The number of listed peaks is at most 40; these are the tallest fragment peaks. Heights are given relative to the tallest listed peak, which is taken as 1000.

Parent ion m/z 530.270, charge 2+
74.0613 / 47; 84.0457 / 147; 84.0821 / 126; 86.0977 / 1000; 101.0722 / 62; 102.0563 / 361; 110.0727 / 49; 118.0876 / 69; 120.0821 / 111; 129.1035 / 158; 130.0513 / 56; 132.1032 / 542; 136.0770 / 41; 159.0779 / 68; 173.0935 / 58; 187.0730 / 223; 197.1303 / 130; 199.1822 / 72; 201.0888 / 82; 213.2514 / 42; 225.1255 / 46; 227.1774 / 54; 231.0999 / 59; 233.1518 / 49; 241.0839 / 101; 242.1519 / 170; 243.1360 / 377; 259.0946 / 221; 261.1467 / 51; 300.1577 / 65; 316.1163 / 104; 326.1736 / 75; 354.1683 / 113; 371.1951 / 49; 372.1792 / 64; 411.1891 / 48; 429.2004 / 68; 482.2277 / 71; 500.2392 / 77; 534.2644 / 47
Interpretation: EEIQLGEEL
Confidence: 0.99
Other candidates: none found
Modified residues: none | Chemical formula: C45H74N10O19 | Theoretical neutral mass: 1058.5132 Da | Bond coverage: 5 of 8 | From protein: Mitochondrial import receptor subunit TOM20 homolog (TOMM20, Q15388) | Residues: 72-80 | Organism: Homo sapiens | Observed mass: 1058.525 Da
Peak labels: 84.0457 [imm. E-H2O]; 86.0977 [imm. L/I]; 101.0722 [imm. Q]; 102.0563 [a1]; 132.1032 [y1]; 159.0779 [int. GE-CO]; 187.0730 [int. GE]; 231.0999 [a2]; 241.0839 [b2-H2O]; 242.1519 [int. IQ]; 243.1360 [y2-H2O]; 259.0946 [b2]; 261.1467 [y2]; 300.1577 [int. LGE]; 316.1163 [int. GEE]; 354.1683 [b3-H2O]; 371.1951 [int. EIQ]; 372.1792 [b3]; 429.2004 [y4-H2O]; 482.2277 [b4-H2O]; 500.2392 [b4]

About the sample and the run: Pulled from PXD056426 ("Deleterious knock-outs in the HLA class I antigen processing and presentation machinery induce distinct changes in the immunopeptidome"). The sample was obtained from Homo sapiens. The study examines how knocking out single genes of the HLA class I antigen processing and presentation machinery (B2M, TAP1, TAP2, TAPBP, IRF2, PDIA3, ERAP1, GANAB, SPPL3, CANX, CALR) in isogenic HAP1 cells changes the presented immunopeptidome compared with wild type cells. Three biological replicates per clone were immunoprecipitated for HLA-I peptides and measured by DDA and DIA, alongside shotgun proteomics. Sample details: strain: HAP1; material: cultured cells; extract: HLA class I immunopeptides (W6/32 immunoprecipitation). The experiment did not involve protease digestion of the sample. MS2 spectra: HCD, acquired on Q Exactive HF.